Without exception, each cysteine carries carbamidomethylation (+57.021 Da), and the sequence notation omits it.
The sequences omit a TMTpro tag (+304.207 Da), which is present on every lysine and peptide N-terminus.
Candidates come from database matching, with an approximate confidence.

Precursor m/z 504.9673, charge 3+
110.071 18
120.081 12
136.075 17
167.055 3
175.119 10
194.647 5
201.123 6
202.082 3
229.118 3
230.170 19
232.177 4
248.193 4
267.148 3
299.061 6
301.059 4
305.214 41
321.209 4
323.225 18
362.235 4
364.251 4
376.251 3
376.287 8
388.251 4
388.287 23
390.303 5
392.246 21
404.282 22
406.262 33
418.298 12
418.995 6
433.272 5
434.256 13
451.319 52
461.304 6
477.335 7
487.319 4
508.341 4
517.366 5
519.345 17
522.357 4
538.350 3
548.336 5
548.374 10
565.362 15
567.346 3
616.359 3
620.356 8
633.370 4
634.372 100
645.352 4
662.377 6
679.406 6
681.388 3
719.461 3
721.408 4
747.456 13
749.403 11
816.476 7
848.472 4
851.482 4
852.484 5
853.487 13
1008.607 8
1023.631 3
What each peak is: y1 +K at 451.32 | y2 +N at 565.36 | y3 +N at 679.41 | b1 +T at 406.26 | b2 +I at 519.35 | b3 +D at 634.37 | b4 +L at 747.46 | y2-NH3 at 548.34 | y3-NH3 at 662.38 | b3-H2O at 616.36 | b5-H2O at 816.48 | a4 at 719.46 | whole tag at 305.21
ID: TIDLSNNK
Estimated confidence: very strong, 99%
Mods: only the fixed ones; Chemical formula: C53[13C]14H115N13[15N]4O21; Share of listed intensity explained: 44%; Bonds covered: 7 of 7; From protein: Leucine-rich repeat-containing protein 57 (Lrrc57, Q9D1G5); Precursor neutral mass: 1511.880 Da; Residues whose order the peaks leave open: none

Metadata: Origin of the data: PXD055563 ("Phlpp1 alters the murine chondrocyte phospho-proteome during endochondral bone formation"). Species of origin: Mus musculus. Sample details: material: chondrocytes; extract: total protein (unenriched); fraction: 09. Enzymatic digestion was performed using trypsin. Instrument = Orbitrap Fusion Lumos.